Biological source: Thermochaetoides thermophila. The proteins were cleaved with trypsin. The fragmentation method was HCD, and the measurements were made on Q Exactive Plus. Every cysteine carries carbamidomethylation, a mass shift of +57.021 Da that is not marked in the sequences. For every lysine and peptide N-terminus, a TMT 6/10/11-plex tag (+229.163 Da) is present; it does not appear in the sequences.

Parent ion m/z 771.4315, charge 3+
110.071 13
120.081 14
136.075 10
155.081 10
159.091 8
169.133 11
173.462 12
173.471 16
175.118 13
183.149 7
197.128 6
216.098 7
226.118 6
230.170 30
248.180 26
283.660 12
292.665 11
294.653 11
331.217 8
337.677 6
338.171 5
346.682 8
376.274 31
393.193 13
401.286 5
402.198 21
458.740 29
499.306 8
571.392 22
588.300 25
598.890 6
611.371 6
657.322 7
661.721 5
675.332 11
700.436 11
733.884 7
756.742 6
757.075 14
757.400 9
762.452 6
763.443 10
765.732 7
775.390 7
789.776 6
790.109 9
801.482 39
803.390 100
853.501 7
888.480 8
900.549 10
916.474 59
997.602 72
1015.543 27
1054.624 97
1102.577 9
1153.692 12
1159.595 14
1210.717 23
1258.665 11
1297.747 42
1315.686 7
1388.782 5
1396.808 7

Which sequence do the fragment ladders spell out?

Precursor: m/z 771.4315; charge: 3+; neutral mass: 2311.273 Da.

y series (read from the C-terminus; start 19.018, water plus a proton):
y1 175.118: +156.100 = R
y3 401.286: +226.168 = a mass that would fit L/I + L/I
y5 571.392: +170.106 = possibly A + V, or G + L/I
y6 700.436: +129.044 = E
y7 801.482: +101.046 = T
y8 900.549: +99.067 = V
y9 997.602: +97.053 = P
y10 1054.624: +57.022 = G
y11 1153.692: +99.068 = V
y12 1210.717: +57.025 = G
y13 1297.747: +87.030 = S
y14 1396.808: +99.061 = V
Last y ion to MH+: 915.47 = an unassigned stretch

b series read N-terminus first; origin at a proton (1.007):
b1 331.217: +330.210 = T with the terminal +229.16
b3 588.300: +257.083 = possibly C(+57.02) + P, or E + Q
b4 675.332: +87.032 = S
b5 803.390: +128.058 = Q
b6 916.474: +113.084 = L/I
b7 1015.543: +99.069 = V
b8 1102.577: +87.034 = S
b9 1159.595: +57.018 = G
b10 1258.665: +99.070 = V
b11 1315.686: +57.021 = G

Together the steps give T[gap 257.083]SQLVSGVGPVTE[gap 170.106][gap 226.168]R, with each open stretch written as its mass. L is written for L/I.

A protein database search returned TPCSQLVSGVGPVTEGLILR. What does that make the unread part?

The gap of 257.083 is PC[Carbamidomethyl], calculated 257.083.
The gap of 170.106 is GL, calculated 170.106.
The gap of 226.168 is IL, calculated 226.168.
Total: 2311.277 Da calculated, 2311.273 Da from the precursor.

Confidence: 0.99
Peak assignments:
b5	803.39
y10	1054.62
y9	997.60
b6	916.47
y13	1297.75
y7	801.48
tag ion	230.17
b7	1015.54
b3	588.30
y12	1210.72
y5	571.39
b9	1159.60
y1	175.12
y11	1153.69
b10	1258.67
y6	700.44
internal-PV-CO	169.13
b4	675.33
y8	900.55
internal-GP	155.08
b8	1102.58
a6	888.48
y9^2	499.31
b1	331.22
a5	775.39
b11	1315.69
internal-SQ	216.10
b4-H2O	657.32
y14	1396.81
internal-PV	197.13
y3	401.29